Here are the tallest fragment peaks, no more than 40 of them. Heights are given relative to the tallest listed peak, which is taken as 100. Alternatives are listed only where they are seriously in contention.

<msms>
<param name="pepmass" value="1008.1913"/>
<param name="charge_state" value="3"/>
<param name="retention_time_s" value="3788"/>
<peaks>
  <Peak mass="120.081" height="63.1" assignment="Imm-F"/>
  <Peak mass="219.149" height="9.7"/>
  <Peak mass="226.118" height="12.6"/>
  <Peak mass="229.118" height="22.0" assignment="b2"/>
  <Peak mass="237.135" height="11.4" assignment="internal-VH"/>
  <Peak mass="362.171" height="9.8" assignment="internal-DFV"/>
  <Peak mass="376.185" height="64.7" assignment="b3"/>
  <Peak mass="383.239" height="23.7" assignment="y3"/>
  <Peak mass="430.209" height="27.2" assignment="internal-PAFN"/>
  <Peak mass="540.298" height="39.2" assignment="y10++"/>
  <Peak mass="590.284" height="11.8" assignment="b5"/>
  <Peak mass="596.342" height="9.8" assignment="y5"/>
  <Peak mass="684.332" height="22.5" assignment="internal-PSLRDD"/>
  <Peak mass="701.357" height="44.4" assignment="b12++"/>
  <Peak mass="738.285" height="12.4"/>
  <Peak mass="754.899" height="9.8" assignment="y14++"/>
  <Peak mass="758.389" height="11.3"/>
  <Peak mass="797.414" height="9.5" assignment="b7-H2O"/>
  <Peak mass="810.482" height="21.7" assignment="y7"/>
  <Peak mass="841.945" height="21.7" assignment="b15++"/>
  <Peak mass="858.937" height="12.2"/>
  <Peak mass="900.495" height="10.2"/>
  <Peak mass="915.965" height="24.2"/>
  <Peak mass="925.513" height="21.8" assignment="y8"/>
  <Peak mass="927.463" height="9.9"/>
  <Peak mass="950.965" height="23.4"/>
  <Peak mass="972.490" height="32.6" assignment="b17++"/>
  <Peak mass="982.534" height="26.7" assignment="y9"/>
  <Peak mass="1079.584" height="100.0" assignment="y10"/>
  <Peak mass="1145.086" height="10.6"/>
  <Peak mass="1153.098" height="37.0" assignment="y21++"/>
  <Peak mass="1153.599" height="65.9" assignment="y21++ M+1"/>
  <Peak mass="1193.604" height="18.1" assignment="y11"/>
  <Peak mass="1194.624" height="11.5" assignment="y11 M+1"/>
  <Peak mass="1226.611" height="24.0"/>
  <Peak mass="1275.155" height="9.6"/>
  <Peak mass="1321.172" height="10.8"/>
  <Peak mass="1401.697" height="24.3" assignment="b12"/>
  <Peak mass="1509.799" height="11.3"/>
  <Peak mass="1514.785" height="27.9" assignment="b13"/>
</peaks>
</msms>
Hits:
1. LDFVDKPSLRDDIPAFNPGDTINVHVK (99%)
Formula: C136H212N36O42; Share of listed intensity explained: 80%; Bonds covered: 14 of 26; Precursor neutral mass: 3021.552 Da

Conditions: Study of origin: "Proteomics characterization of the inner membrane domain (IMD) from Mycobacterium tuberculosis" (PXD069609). Organism of origin: Mycobacterium tuberculosis TBR27. Membrane domains of Mycobacterium tuberculosis were separated by sucrose density gradient into the inner membrane domain (IMD) and the conventional plasma membrane-cell wall fraction (PM-CW). Proteomes were compared in biological triplicates. A separate IP experiment used PyrD-HA to purify IMD vesicles, with wild-type as negative control. Recorded for this sample: material: inner membrane domain fraction; medium: Middlebrook 7H9 with OADC. Proteins were digested with trypsin. Spectra were acquired on Q Exactive.